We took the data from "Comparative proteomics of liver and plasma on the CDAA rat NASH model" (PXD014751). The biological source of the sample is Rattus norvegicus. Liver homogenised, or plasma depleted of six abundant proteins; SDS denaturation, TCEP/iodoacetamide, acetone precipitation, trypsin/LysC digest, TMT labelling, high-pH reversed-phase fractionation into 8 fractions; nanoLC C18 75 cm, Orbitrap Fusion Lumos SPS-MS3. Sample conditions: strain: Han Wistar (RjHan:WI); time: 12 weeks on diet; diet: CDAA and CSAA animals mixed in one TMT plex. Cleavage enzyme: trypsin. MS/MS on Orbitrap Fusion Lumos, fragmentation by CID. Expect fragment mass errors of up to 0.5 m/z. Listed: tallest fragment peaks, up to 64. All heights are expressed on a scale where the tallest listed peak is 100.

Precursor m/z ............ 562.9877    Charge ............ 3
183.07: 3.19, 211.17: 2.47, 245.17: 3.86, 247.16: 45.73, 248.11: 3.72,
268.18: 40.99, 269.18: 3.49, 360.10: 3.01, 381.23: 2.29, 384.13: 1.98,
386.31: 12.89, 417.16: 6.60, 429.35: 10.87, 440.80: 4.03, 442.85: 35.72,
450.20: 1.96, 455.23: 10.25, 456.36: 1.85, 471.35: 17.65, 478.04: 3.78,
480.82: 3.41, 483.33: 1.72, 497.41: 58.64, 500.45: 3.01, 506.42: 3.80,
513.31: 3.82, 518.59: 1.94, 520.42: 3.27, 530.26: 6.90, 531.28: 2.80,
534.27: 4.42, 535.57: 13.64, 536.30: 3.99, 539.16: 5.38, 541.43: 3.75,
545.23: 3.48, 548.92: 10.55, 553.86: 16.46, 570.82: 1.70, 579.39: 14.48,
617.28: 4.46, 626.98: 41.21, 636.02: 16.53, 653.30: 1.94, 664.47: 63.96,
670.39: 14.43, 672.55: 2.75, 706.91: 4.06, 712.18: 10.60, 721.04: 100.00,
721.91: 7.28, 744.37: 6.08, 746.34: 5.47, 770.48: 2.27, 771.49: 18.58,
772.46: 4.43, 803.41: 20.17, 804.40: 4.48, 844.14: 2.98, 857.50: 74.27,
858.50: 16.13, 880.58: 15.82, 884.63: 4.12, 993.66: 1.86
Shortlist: {"[TMT6plex]-LISEVIGESLGIPM": 0.90}
Calculated monoisotopic mass: 1685.9476 Da
Bonds covered: 9 of 13
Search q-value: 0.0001
Protein match: Glycerol-3-phosphate dehydrogenase [NAD(+)], cytoplasmic (Gpd1, O35077)
Organism: Rattus norvegicus
Observed mass: 1685.941 Da
Annotated peaks:
183.07: 3.19 ?, 211.17: 2.47 ?, 245.17: 3.86 ?, 247.16: 45.73 y2, 248.11: 3.72 ?,
268.18: 40.99 ?, 269.18: 3.49 ?, 360.10: 3.01 y3, 381.23: 2.29 ?, 384.13: 1.98 ?,
386.31: 12.89 b5++, 417.16: 6.60 y4, 429.35: 10.87 ?, 440.80: 4.03 ?, 442.85: 35.72 b6++,
450.20: 1.96 ?, 455.23: 10.25 ?, 456.36: 1.85 ?, 471.35: 17.65 b7++, 478.04: 3.78 ?,
480.82: 3.41 ?, 483.33: 1.72 ?, 497.41: 58.64 ?, 500.45: 3.01 ?, 506.42: 3.80 ?,
513.31: 3.82 ?, 518.59: 1.94 ?, 520.42: 3.27 ?, 530.26: 6.90 y5, 531.28: 2.80 y5 13C,
534.27: 4.42 ?, 535.57: 13.64 ?, 536.30: 3.99 ?, 539.16: 5.38 ?, 541.43: 3.75 ?,
545.23: 3.48 ?, 548.92: 10.55 ?, 553.86: 16.46 ?, 570.82: 1.70 ?, 579.39: 14.48 b9++,
617.28: 4.46 y6, 626.98: 41.21 b10-H2O++, 636.02: 16.53 b10++, 653.30: 1.94 ?, 664.47: 63.96 b11++,
670.39: 14.43 ?, 672.55: 2.75 b4, 706.91: 4.06 ?, 712.18: 10.60 b12-H2O++, 721.04: 100.00 b12++,
721.91: 7.28 ?, 744.37: 6.08 ?, 746.34: 5.47 y7, 770.48: 2.27 ?, 771.49: 18.58 b5,
772.46: 4.43 b5 13C, 803.41: 20.17 y8, 804.40: 4.48 y8 13C, 844.14: 2.98 ?, 857.50: 74.27 ?,
858.50: 16.13 ?, 880.58: 15.82 ?, 884.63: 4.12 b6, 993.66: 1.86 ?